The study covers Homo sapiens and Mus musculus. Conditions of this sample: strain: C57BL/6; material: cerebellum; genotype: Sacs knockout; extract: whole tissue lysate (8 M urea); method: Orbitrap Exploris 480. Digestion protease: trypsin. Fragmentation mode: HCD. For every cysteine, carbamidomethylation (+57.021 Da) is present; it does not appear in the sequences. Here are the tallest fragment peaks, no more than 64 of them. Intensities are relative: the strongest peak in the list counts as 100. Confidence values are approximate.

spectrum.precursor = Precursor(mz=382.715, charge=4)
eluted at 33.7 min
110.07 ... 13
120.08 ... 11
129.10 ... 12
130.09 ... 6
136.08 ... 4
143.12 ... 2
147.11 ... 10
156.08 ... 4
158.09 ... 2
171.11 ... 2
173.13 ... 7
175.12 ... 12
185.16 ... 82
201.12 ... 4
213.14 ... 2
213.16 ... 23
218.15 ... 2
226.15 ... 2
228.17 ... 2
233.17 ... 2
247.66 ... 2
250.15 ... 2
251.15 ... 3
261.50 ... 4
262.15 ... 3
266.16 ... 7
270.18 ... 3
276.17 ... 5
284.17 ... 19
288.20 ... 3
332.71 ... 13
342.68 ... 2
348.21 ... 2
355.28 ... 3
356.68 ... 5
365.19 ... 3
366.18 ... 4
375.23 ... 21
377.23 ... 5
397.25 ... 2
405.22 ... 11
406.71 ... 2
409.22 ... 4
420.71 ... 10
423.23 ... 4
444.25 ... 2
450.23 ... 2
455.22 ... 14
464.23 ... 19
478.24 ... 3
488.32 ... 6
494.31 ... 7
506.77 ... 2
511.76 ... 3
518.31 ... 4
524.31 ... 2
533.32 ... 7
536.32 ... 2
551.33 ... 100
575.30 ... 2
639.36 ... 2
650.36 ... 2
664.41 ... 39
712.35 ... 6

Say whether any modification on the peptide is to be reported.
No, none to report.

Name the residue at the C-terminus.
R (arginine).

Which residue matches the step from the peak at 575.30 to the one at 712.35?
The gap equals 137.05 and corresponds to histidine (H), which has a residue mass of 137.06.

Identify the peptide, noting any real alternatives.
RFSSPHQSLLSIR [99%]

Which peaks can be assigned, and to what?
110.07: imm. H
120.08: imm. F
158.09: y1-NH3
175.12: y1
288.20: y2
356.68: b6++
375.23: y3
420.71: b7++
455.22: b8-H2O++
464.23: b8++
478.24: b4
488.32: y4
511.76: b9-H2O++
575.30: b5
712.35: b6

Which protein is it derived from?
Sodium channel protein type 2 subunit alpha (SCN2A, Q99250, Homo sapiens), residues 551 to 563 (other genes whose proteins hold it: 1).

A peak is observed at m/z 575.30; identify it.
That's b5 at m/z 575.30, in other words the first 5 residues (RFSSP), charge 1+.